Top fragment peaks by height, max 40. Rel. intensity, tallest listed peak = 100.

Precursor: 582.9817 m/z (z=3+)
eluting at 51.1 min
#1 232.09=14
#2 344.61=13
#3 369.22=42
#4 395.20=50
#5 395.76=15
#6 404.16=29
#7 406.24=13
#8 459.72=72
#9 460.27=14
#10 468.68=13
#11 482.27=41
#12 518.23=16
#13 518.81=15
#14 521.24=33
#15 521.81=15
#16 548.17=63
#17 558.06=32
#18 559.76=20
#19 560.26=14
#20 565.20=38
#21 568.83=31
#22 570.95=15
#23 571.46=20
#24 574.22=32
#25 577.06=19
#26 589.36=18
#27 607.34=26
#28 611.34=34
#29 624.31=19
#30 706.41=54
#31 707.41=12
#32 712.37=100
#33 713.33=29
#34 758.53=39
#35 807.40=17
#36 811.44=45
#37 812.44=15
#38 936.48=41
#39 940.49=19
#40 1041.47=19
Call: (tmtpro)-NTSVTEVTELHGR
Assignment confidence: 99%
Mods: a TMTpro tag on the N-terminus
Chemical formula: C67[13C]7H124N20[15N]2O26
Calculated monoisotopic mass: 1745.9233 Da
Error: +0.0 ppm
Backbone bonds with an ion: 9 of 12
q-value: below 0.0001
Source protein: AB hydrolase-1 domain-containing protein (KY5_7690c, A0A291QMC4)
Location: 240-252
Taxon: Streptomyces formicae
Neutral mass: 1745.923 Da
What each peak is: 712.37 -> y6; 459.72 -> b6-H2O(2+); 706.41 -> b4; 811.44 -> y7; 369.22 -> y3; 482.27 -> y4; 936.48 -> b6; 758.53 -> b11(2+); 611.34 -> y5; 521.24 -> y9(2+); 568.83 -> b8(2+); 713.33 -> y6 M+1; 607.34 -> b3; 559.76 -> b8-H2O(2+); 577.06 -> precursor-H2O(3+); 1041.47 -> y9; 624.31 -> b9-H2O(2+); 940.49 -> y8; 589.36 -> b3-H2O; 807.40 -> b5; 518.23 -> b7(2+); 812.44 -> y7 M+1; 570.95 -> y10(2+); 232.09 -> y2; 406.24 -> y7(2+); 468.68 -> b6(2+); 707.41 -> b4 M+1

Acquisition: The biological material was derived from Streptomyces formicae. Experimental condition: material: whole-cell biomass; medium: SFM agar; time: 5 days growth. Proteins were proteolysed with trypsin. Spectra from Orbitrap Eclipse, fragmentation method CID. Fragment masses are of low resolution, good to about 0.5 m/z.